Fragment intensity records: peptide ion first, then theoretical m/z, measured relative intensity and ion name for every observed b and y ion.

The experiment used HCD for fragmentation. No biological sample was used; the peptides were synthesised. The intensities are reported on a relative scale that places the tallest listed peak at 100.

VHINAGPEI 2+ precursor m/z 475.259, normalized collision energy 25
132.102	65	y1
237.135	9	b2
296.664	12	b6++
345.190	18	b7++
350.219	11	b3
358.197	18	y3
409.711	13	b8++
415.219	7	y4
464.262	7	b4
535.299	18	b5
592.320	100	b6
818.416	83	b8

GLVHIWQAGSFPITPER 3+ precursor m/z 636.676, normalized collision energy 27
175.119	3	y1
356.703	56	y6++
401.214	10	y3
407.240	3	b4
417.735	3	b7++
430.237	8	y7++
453.253	4	b8++
481.764	4	b9++
502.262	22	y4
520.324	7	b5
525.280	5	b10++
615.346	14	y5
706.404	5	b6
712.399	100	y6
834.462	8	b7
859.467	5	y7
905.499	6	b8
946.499	3	y8
962.521	5	b9
1003.521	4	y9
1049.553	11	b10
1074.558	2	y10
1196.621	6	b11

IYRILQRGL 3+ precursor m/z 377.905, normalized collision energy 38
132.102	12	y1
189.123	13	y2
217.132	2	b3++
345.224	11	y3
428.280	19	y7++
433.256	24	b3
473.283	43	y4
509.811	100	y8++
546.340	27	b4
586.367	64	y5
699.451	53	y6

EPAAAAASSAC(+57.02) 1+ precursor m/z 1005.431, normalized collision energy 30
179.048	22	y1
250.086	31	y2
337.118	19	y3
369.177	22	b4
424.150	19	y4
440.214	56	b5
511.251	100	b6
566.224	19	y6
582.288	81	b7
669.320	17	b8
827.389	11	b10

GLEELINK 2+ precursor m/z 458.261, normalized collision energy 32
147.113	13	y1
171.113	59	b2
244.166	2	y4++
261.156	100	y2
300.155	7	b3
374.240	42	y3
429.198	4	b4
487.324	30	y4
542.282	1	b5
616.366	30	y5
745.409	57	y6

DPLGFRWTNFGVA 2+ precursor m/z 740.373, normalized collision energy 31
189.123	41	y2
213.087	42	b2
246.145	7	y3
326.171	34	b3
383.193	22	b4
393.213	7	y4
530.261	11	b5
544.270	28	b9++
617.804	18	b10++
646.315	69	b11++
682.859	4	y12++
686.362	13	b6
695.849	4	b12++
872.441	7	b7
950.484	11	y8
973.489	25	b8
1087.532	50	b9
1097.553	11	y9
1154.574	45	y10
1234.600	17	b10
1267.658	8	y11
1291.622	100	b11

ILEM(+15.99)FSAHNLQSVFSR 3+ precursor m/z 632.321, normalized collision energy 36
175.119	36	y1
227.175	42	b2
262.151	11	y2
356.218	7	b3
409.219	34	y3
503.253	4	b4
508.288	17	y4
544.286	42	y9++
579.804	14	y10++
595.320	66	y5
623.320	13	y11++
696.855	23	y12++
723.378	63	y6
770.372	19	y13++
834.894	17	y14++
836.462	47	y7
891.436	7	y15++
950.505	100	y8
1087.564	58	y9
1158.601	22	y10
1245.633	26	y11
1392.702	7	y12